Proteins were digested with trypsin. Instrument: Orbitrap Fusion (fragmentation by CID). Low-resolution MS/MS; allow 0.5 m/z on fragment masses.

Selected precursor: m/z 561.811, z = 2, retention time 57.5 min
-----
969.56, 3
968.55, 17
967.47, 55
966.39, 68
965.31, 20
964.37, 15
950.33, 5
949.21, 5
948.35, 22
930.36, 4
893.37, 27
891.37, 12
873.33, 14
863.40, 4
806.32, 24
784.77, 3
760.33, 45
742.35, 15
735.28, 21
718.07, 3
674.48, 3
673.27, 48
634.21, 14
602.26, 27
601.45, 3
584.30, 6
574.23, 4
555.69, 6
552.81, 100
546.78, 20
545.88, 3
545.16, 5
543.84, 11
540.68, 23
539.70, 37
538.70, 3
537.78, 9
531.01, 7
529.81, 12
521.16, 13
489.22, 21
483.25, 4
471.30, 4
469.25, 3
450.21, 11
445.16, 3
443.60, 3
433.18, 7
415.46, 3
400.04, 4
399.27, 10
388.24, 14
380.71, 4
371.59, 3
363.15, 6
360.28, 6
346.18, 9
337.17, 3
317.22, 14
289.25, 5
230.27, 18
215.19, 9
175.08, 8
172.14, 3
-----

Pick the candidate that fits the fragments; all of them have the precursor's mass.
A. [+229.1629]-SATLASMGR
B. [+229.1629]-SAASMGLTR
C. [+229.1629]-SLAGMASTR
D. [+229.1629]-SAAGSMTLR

Option A.

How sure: confident, 99%
Assignments: 175.08: y1 | 289.25: a1 | 317.22: b1 | 360.28: a2 | 363.15: y3 | 388.24: b2 | 433.18: y4-NH3 | 450.21: y4 | 471.30: b3-H2O | 489.22: b3 | 521.16: y5 | 552.81: parent-H2O++ | 584.30: b4-H2O | 602.26: b4 | 634.21: y6 | 673.27: b5 | 735.28: y7 | 742.35: b6-H2O | 760.33: b6 | 806.32: y8 | 863.40: a7 | 873.33: b7-H2O | 891.37: b7 | 930.36: b8-H2O | 948.35: b8 | 949.21: b8 isotope